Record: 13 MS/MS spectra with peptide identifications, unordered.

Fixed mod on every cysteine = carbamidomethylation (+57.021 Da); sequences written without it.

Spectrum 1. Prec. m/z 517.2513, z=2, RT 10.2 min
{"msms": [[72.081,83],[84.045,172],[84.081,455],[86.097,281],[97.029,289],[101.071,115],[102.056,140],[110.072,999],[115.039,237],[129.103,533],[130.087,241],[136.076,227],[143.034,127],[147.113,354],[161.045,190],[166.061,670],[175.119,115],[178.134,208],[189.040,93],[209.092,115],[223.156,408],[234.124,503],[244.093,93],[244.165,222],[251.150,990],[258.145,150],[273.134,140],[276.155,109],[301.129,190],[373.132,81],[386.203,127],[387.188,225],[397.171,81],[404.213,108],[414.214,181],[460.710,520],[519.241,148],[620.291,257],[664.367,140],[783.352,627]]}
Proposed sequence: LHYTDQEK (prob. 0.99)
Modified residues: none
Annotated peaks:
immonium E-H2O 84.045
immonium K-NH3 84.081
immonium L/I 86.097
immonium Q 101.071
immonium E 102.056
immonium H 110.072
y1-H2O 129.103
y1-NH3 130.087
immonium Y 136.076
y1 147.113
a2 223.156
int. DQ 244.093
b2 251.150
y2-H2O 258.145
int. HY-CO 273.134
y2 276.155
int. HY 301.129
int. DQE 373.132
y3-H2O 386.203
y3-NH3 387.188
y3 404.213
b3 414.214
y7++ 460.710
y4 519.241
y5 620.291
y6 783.352

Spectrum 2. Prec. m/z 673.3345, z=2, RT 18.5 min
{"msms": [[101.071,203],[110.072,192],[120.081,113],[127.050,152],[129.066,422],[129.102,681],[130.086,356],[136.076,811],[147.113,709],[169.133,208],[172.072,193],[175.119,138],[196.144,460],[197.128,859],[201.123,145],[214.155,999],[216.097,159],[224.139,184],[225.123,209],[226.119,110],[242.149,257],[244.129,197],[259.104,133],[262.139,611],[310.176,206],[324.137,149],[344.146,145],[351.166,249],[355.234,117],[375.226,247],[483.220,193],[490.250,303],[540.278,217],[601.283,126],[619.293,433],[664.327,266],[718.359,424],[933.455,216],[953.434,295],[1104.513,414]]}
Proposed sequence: QIGNSQVEDIDK (prob. 0.99)
Modified residues: none
Annotated peaks:
a1 101.071
y1-H2O 129.102
y1-NH3 130.086
y1 147.113
int. GN 172.072
a2 214.155
int. SQ 216.097
b2-H2O 224.139
b2-NH3 225.123
b2 242.149
y2-H2O 244.129
int. GNS 259.104
y2 262.139
int. VED 344.146
y6-NH3++ 351.166
y3 375.226
b5-NH3 483.220
y4 490.250
y5-H2O 601.283
y5 619.293
parent-H2O++ 664.327
y6 718.359
y8 933.455
b9-H2O 953.434
y10 1104.513

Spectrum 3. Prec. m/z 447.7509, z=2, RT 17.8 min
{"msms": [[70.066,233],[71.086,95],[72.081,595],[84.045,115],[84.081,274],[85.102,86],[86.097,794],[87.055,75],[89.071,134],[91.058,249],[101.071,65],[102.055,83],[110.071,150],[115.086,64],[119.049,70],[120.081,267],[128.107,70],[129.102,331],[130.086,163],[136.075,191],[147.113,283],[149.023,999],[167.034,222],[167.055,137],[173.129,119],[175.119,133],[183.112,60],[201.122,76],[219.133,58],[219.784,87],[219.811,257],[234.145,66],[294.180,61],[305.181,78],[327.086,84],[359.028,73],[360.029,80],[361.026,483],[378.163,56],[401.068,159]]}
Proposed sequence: VTEFIASK (prob. 0.95)
Modified residues: none
Annotated peaks:
immonium V 72.081
immonium E-H2O 84.045
immonium K-NH3 84.081
immonium L/I 86.097
immonium E 102.055
immonium F 120.081
y1-H2O 129.102
y1-NH3 130.086
y1 147.113
a2 173.129
b2-H2O 183.112
b2 201.122
y2 234.145
y3 305.181
int. TEF 378.163

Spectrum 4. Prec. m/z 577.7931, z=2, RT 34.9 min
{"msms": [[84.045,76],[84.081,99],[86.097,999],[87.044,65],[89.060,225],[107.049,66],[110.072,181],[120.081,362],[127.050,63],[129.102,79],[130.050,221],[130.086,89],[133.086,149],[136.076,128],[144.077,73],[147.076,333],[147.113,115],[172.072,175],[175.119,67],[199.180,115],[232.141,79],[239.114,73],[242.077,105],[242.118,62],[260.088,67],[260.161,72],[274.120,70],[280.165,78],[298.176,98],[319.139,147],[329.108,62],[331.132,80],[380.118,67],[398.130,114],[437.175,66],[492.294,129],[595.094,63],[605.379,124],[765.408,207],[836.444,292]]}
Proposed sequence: NGFACLFLGR (prob. 0.99)
Modified residues: only the fixed ones
Annotated peaks:
immonium L/I 86.097
immonium F 120.081
a2 144.077
b2 172.072
y1 175.119
y2 232.141
int. CL 274.120
b3 319.139
y4 492.294
y5 605.379
y6 765.408
y7 836.444

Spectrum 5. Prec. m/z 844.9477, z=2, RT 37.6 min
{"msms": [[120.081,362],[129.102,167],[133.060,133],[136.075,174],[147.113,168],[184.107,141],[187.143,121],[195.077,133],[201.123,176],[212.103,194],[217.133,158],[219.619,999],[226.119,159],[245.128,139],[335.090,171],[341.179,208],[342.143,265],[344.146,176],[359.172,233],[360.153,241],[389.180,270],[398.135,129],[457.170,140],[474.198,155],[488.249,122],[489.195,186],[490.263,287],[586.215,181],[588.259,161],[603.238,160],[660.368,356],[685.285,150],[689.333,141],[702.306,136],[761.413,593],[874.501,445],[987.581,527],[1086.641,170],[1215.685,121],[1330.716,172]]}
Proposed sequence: NPFDEVIITGLGNATK (prob. 0.99)
Modified residues: none
Annotated peaks:
immonium F 120.081
y1-H2O 129.102
y1 147.113
a2 184.107
b2-NH3 195.077
b2 212.103
int. PF-CO 217.133
int. PF 245.128
b3-NH3 342.143
int. DEV 344.146
b3 359.172
int. PFD 360.153
b4-NH3 457.170
b4 474.198
int. PFDE 489.195
y5 490.263
b5-NH3 586.215
b5 603.238
y7 660.368
b6-NH3 685.285
b6 702.306
y8 761.413
y9 874.501
y10 987.581
y11 1086.641
y12 1215.685
y13 1330.716

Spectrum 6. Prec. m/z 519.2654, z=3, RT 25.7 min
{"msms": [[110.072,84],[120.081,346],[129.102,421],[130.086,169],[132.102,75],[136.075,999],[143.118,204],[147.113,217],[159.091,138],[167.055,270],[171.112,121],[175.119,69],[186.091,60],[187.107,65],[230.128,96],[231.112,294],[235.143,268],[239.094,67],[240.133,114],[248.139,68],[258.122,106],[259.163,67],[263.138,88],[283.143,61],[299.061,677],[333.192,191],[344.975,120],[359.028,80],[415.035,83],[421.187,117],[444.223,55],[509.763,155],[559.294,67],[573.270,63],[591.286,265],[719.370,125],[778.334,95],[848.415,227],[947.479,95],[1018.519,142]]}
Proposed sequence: QFYVAVEKEEWK (prob. 0.99)
Modified residues: none
Annotated peaks:
immonium F 120.081
y1-H2O 129.102
y1-NH3 130.086
immonium Y 136.075
int. VA-CO 143.118
y1 147.113
immonium W 159.091
int. VA 171.112
int. YV-CO 235.143
a2 248.139
b2-H2O 258.122
int. YV 263.138
y2 333.192
b3-H2O 421.187
y3-H2O 444.223
y8++ 509.763
y9++ 559.294
y4-H2O 573.270
y5 719.370
y6 848.415
y7 947.479
y8 1018.519

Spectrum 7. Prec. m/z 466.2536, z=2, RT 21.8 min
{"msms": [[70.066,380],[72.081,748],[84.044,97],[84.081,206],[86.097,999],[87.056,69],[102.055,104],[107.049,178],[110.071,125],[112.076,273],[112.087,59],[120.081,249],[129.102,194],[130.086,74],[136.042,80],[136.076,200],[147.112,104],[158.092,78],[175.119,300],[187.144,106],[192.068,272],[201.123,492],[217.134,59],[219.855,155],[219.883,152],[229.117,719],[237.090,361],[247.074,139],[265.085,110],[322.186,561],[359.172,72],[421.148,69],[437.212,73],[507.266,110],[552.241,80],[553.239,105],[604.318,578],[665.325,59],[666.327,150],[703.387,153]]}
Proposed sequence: VEVPFNAR (prob. 0.98)
Modified residues: none
Annotated peaks:
immonium P 70.066
immonium V 72.081
immonium E-H2O 84.044
immonium N 87.056
immonium E 102.055
immonium R-NH3 112.087
immonium F 120.081
y1-NH3 158.092
y1 175.119
a2 201.123
b2 229.117
int. PFN 359.172
y4 507.266
y5 604.318
y6 703.387

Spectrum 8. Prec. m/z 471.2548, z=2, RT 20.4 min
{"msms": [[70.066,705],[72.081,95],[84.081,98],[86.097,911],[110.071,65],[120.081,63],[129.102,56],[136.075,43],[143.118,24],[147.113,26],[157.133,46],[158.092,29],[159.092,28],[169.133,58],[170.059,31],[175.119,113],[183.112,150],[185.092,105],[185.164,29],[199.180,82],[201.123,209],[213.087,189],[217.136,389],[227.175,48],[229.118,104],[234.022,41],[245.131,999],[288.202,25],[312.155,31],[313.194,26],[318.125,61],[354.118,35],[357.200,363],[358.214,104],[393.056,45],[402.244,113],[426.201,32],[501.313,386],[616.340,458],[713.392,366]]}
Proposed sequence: LDPDVNLR (prob. 0.99)
Modified residues: none
Annotated peaks:
immonium P 70.066
immonium V 72.081
immonium L/I 86.097
y1-NH3 158.092
y1 175.119
int. DP-CO 185.092
a2 201.123
int. DP 213.087
b2 229.118
y2 288.202
int. PDV 312.155
y6++ 357.200
y3 402.244
y4 501.313
y5 616.340
y6 713.392

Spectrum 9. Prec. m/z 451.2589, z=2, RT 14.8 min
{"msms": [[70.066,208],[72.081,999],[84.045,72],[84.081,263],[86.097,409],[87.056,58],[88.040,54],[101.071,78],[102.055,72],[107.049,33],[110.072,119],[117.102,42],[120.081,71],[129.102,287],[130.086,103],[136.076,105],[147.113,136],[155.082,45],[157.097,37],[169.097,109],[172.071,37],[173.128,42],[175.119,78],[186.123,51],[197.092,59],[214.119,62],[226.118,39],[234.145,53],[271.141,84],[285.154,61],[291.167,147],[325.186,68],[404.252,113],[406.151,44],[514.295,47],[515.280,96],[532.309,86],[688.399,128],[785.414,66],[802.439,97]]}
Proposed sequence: VNGVQLGSK (prob. 0.99)
Modified residues: none
Annotated peaks:
immonium V 72.081
immonium Q-NH3 84.045
immonium K-NH3 84.081
immonium L/I 86.097
immonium N 87.056
immonium Q 101.071
y1-H2O 129.102
y1-NH3 130.086
y1 147.113
int. GV 157.097
int. NG 172.071
a2 186.123
b2-NH3 197.092
b2 214.119
y2 234.145
b3 271.141
int. GVQ 285.154
y3 291.167
y4 404.252
y5-H2O 514.295
y5-NH3 515.280
y5 532.309
y7 688.399
y8-NH3 785.414
y8 802.439

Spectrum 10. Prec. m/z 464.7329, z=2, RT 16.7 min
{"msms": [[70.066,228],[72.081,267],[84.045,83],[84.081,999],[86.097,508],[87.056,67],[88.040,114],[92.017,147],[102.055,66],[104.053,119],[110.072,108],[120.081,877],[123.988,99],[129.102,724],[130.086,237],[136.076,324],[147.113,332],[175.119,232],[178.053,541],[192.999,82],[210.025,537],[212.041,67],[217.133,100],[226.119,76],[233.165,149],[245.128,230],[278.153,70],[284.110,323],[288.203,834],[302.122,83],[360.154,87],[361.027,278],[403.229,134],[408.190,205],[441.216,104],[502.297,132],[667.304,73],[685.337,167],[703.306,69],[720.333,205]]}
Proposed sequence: KDPFYMK (prob. 0.99)
Modified residues: none
Annotated peaks:
immonium P 70.066
immonium K-NH3 84.081
immonium D 88.040
immonium M 104.053
immonium F 120.081
y1-H2O 129.102
y1-NH3 130.086
immonium Y 136.076
y1 147.113
b2-H2O 226.119
y2 278.153
int. DPF 360.154
int. PFY 408.190
y3 441.216
y5 685.337

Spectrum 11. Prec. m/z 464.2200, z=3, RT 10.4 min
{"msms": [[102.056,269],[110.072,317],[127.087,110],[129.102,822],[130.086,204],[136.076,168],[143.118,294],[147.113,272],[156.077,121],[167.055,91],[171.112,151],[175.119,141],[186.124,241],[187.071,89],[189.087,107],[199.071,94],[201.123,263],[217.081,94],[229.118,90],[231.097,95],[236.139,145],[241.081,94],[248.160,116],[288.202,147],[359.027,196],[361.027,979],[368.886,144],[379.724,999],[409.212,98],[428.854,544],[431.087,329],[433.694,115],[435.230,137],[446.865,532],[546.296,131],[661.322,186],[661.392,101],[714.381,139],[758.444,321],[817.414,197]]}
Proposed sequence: VEESEGVDENRK (prob. 0.90)
Modified residues: none
Annotated peaks:
immonium E 102.056
y1-H2O 129.102
y1-NH3 130.086
y1 147.113
a2 201.123
b2 229.118
y7++ 409.212
y4 546.296
y5 661.322
y7 817.414

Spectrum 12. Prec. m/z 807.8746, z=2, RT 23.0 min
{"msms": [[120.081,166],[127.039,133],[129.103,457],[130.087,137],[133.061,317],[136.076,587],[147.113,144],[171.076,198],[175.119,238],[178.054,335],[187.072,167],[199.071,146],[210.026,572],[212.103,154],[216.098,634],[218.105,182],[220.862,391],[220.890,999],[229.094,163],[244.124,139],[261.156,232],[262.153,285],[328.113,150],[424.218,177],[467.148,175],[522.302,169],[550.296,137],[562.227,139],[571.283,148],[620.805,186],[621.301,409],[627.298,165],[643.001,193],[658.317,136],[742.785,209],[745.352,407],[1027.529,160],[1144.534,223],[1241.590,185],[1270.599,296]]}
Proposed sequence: TNEPNNSISSFYNK (prob. 0.99)
Modified residues: none
Annotated peaks:
immonium F 120.081
y1-H2O 129.103
y1-NH3 130.087
immonium Y 136.076
y1 147.113
b2-NH3 199.071
b2 216.098
y2 261.156
b3-NH3 328.113
y3 424.218
y4 571.283
y11-NH3++ 627.298
y5 658.317
y6 745.352
y11 1270.599

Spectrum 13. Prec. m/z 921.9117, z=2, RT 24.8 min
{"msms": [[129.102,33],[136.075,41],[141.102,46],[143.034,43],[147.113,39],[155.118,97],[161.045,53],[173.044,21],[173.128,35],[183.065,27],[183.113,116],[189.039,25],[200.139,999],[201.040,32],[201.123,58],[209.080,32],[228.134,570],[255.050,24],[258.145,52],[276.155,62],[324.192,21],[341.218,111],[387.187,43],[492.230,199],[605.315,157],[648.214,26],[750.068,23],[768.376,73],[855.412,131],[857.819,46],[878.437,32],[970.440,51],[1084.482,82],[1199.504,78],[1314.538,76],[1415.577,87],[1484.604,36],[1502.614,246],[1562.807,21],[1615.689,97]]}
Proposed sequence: NIISTDDNDSYLSEEK (prob. 0.99)
Modified residues: none
Annotated peaks:
y1-H2O 129.102
immonium Y 136.075
y1 147.113
int. IS-CO 173.128
int. IS-H2O 183.113
a2 200.139
int. IS 201.123
b2 228.134
y2-H2O 258.145
y2 276.155
b3-NH3 324.192
b3 341.218
y3-H2O 387.187
y4 492.230
y5 605.315
y6 768.376
y7 855.412
y8 970.440
y9 1084.482
y10 1199.504
y11 1314.538
y12 1415.577
y13-H2O 1484.604
y13 1502.614
y14 1615.689

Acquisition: Organism(s): Plasmodium falciparum 3D7. Interaction partners of the Plasmodium falciparum RING-box protein Rbx1 were identified by Myc-Trap immunoprecipitation from parasites episomally expressing myc-tagged PfRbx1. Wild type D10 parasites processed the same way served as the control, with three experiments each. Recorded for this sample: genotype: episomal PfRbx1-myc expression; treatment: Myc-Trap immunoprecipitation; extract: anti-Myc immunoprecipitate eluate. Digestion protease: trypsin. The instrument in this experiment was Q Exactive HF; ions were fragmented by HCD.